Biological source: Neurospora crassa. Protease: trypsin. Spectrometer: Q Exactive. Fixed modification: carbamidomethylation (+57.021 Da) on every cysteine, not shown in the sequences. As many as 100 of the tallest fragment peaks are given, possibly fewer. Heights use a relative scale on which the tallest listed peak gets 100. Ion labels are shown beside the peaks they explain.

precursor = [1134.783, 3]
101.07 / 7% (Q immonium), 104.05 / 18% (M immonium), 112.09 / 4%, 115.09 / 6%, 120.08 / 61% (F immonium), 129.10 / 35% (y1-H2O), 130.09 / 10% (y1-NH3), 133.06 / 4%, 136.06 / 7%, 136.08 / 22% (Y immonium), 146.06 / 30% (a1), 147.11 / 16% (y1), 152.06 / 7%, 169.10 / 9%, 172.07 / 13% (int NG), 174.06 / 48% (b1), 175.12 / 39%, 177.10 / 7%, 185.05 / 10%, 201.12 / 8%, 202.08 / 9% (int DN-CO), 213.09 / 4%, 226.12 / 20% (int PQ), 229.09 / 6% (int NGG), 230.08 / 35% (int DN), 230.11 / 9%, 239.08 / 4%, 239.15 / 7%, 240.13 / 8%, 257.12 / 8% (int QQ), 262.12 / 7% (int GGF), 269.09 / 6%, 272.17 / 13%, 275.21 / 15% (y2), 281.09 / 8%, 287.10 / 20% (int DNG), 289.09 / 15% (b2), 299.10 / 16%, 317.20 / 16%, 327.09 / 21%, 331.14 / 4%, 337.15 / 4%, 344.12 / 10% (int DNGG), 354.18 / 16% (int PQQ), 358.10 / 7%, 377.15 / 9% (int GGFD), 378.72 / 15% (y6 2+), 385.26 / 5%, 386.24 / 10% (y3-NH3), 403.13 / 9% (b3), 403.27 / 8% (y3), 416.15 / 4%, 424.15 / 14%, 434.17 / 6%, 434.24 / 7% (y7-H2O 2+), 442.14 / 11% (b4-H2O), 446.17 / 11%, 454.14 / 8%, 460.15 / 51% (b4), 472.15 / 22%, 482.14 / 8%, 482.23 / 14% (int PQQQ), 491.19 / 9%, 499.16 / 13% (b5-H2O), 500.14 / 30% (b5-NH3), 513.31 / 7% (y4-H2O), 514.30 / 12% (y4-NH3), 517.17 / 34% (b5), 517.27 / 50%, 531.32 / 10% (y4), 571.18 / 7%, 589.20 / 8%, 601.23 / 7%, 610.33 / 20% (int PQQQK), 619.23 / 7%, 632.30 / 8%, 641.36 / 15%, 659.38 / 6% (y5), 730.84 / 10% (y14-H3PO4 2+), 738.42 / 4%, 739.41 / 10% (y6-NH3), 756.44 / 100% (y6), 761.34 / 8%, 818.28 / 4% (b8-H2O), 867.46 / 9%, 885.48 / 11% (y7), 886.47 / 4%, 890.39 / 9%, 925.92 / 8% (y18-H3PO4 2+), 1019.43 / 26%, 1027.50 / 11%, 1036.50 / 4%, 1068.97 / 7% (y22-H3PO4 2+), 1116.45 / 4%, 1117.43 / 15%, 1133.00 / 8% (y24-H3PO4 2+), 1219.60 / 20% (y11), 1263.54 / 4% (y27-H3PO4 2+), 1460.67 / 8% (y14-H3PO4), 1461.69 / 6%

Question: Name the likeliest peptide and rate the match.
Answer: [Acetyl]-MDNGGFDGGFGAGGGDEGGFGS[Phospho]DGGGYEPQQQKK
ID confidence: 99%

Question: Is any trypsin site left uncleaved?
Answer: Cleavage was missed after K33, for a total of 1.

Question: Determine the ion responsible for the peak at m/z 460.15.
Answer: Ion: b4. m/z: 460.15. Corresponds to the first 4 residues (MDNG), charge 1+.

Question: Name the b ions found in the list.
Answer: b1, b2, b3, b4 and b5.